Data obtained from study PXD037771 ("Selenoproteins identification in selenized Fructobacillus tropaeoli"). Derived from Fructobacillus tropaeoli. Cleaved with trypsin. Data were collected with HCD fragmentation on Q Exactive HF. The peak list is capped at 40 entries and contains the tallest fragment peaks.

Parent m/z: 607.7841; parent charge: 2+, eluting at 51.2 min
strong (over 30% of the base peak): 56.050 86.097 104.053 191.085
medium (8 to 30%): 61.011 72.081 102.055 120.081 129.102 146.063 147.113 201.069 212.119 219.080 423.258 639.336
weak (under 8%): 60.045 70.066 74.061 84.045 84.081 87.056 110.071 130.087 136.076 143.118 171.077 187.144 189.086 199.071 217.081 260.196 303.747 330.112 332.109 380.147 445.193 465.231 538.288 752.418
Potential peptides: {"MSEDLTDYLK": "confident"}
Modifications: none
Monoisotopic mass: 1213.5537 Da
Precursor mass error: -0.0 ppm
Backbone bonds with an ion: 7 of 9
Residues the ladder does not order: M1-S2, E3-D4
What each peak is:
ion	m/z
y1	147.113
y2	260.196
y3	423.258
y4	538.288
y5	639.336
y6	752.418
b2	219.080
y1-H2O	129.102
y1-NH3	130.087
b2-H2O	201.069
b3-H2O	330.112
a2	191.085
int SE-CO	189.086
int SE-H2O	199.071
int SE	217.081
int SED	332.109
int TDY	380.147
int SEDL	445.193
imm(S)	60.045
imm(T)	74.061
imm(E-H2O)	84.045
imm(K-NH3)	84.081
imm(L/I)	86.097
imm(E)	102.055
imm(M)	104.053
imm(Y)	136.076